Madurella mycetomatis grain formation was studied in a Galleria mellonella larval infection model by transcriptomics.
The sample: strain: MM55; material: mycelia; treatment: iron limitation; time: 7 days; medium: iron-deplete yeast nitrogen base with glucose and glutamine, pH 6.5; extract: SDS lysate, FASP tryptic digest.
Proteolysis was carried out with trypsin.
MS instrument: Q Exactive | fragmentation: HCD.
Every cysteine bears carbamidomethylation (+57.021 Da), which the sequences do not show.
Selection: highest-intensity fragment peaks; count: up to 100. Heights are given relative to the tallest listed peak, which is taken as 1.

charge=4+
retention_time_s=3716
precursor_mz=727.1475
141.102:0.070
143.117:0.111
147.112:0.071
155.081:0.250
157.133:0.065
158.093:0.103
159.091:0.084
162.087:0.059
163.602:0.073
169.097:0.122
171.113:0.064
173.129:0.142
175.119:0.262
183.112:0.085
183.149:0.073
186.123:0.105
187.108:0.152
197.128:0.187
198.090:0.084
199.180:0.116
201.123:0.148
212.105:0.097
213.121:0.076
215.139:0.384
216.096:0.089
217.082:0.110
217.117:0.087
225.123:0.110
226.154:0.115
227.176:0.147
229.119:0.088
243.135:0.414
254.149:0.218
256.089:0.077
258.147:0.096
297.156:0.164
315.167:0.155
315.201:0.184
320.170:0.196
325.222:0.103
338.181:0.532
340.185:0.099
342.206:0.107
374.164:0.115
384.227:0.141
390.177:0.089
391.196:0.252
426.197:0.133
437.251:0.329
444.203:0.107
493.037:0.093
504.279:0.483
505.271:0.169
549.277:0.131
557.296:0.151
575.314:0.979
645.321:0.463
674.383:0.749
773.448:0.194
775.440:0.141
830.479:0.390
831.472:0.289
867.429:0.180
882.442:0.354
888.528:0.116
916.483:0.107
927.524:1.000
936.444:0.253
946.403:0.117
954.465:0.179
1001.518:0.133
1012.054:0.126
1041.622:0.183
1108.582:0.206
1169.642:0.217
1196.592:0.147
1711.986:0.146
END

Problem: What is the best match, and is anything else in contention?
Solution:
- LSHVSTGGGASLELLEGKELPGVVALSER | secure, 99%

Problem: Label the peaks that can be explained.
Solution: 143.117 [VA-CO internal] | 155.081 [PG internal] | 158.093 [y1-NH3] | 169.097 [VS-H2O internal] | 171.113 [VA internal] | 173.129 [a2] | 175.119 [y1] | 183.112 [b2-H2O] | 186.123 [GK internal] | 187.108 [VS internal] | 199.180 [LL-CO internal] | 201.123 [b2] | 215.139 [LE-CO internal] | 216.096 [TGG internal] | 217.082 [SE internal] | 225.123 [LE-H2O internal] | 227.176 [LL internal] | 243.135 [LE internal] | 254.149 [PGV internal] | 258.147 [KE internal] | 297.156 [EGK-H2O internal] | 315.167 [EGK internal] | 320.170 [b3-H2O] | 338.181 [b3] | 340.185 [ELP internal] | 374.164 [y3-NH3] | 391.196 [y3] | 437.251 [b4] | 504.279 [y4] | 575.314 [y5] | 674.383 [y6] | 773.448 [y7] | 830.479 [y8] | 867.429 [b10] | 927.524 [y9] | 936.444 [b11-H2O] | 954.465 [b11] | 1169.642 [y11] | 1196.592 [b13]

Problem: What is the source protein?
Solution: Phosphoglycerate kinase (MMYC01_206016, A0A175W3X8), residues 389 to 417.

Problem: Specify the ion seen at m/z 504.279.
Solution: Ion y4 is the peak at m/z 504.279: the last 4 residues (LSER), charge 1+.

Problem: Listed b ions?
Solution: b2, b3, b4, b10, b11 and b13.